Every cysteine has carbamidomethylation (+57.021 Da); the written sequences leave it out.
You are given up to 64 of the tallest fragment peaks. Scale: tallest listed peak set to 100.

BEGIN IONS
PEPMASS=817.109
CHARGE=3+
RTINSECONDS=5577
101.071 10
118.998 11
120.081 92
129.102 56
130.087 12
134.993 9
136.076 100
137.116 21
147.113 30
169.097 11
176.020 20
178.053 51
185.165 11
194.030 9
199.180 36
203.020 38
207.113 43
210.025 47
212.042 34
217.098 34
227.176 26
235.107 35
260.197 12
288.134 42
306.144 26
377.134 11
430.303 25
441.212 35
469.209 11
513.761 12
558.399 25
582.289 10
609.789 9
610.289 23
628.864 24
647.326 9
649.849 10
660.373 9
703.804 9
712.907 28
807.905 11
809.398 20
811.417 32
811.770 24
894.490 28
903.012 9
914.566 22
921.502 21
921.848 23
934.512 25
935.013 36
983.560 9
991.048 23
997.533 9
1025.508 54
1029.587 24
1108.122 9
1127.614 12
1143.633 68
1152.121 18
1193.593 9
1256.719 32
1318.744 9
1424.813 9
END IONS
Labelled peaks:
y1: 147.113
y2: 260.197
y4: 430.303
y5: 558.399
y8: 914.566
y9: 1029.587
y10: 1143.633
y11: 1256.719
y11(2+): 628.864
y13: 1424.813
y13(2+): 712.907
y17(2+): 934.512
y18(2+): 991.048
y20(2+): 1108.122
b2: 235.107
b3: 306.144
b4: 469.209
b5: 582.289
b9: 1025.508
b11: 1193.593
y1-H2O: 129.102
y1-NH3: 130.087
b2-H2O: 217.098
b3-H2O: 288.134
a2: 207.113
a4: 441.212
int PA: 169.097
int LL-CO: 199.180
int LL: 227.176
immonium F: 120.081
immonium Y: 136.076
y17(2+) 13C: 935.013
Top hit: FSAYIKNSNPALNDNLEKGLLK, firm, 99%
Neutral mass: 2448.305 Da

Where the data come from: The analysed material came from Homo sapiens. Conditions of this sample: material: UPS1 protein standard spike-in; dose: 600 fmol UPS1; method: Q Exactive shotgun LC-MS/MS. The peptides result from digestion with trypsin. Spectra were acquired by HCD fragmentation.